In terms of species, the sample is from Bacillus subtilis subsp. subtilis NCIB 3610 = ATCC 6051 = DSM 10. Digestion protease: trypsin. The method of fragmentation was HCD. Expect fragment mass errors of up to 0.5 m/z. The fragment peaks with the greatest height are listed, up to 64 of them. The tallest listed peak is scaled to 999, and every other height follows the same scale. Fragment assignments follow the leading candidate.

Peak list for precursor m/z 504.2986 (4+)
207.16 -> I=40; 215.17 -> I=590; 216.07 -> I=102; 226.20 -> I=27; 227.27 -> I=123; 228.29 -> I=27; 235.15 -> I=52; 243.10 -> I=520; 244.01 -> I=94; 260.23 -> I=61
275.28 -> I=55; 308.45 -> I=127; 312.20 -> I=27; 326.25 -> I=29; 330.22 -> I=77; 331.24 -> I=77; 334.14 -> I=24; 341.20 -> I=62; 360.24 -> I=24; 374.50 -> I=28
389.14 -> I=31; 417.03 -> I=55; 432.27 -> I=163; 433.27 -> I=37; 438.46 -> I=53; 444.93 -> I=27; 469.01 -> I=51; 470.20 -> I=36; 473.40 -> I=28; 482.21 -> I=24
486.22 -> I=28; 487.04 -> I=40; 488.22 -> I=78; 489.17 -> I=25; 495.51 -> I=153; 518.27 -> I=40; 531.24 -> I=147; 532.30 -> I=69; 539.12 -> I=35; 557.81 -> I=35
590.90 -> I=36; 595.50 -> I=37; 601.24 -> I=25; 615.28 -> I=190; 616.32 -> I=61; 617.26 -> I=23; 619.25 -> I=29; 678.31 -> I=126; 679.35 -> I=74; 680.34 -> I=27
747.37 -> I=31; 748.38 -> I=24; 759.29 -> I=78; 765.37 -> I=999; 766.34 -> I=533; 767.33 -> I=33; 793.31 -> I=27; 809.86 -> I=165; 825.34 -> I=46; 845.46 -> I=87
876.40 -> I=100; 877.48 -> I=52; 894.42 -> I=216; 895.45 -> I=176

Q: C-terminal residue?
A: Residue: lysine (K).

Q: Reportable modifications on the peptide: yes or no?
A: Negative.

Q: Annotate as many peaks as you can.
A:
| m/z | ion |
|---|---|
| 227.27 | b2 |
| 275.28 | y2 |
| 308.45 | y6²⁺ |
| 326.25 | b3 |
| 518.27 | y5 |
| 615.28 | y6 |
| 616.32 | y6 iso1 |
| 809.86 | y16²⁺ |
| 825.34 | y8 |
| 845.46 | y17²⁺ |
| 894.42 | y18²⁺ |

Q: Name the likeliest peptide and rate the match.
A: LIVATGSSPHILPIPGADKK
How sure: 99%
Lower-ranked matches: nothing close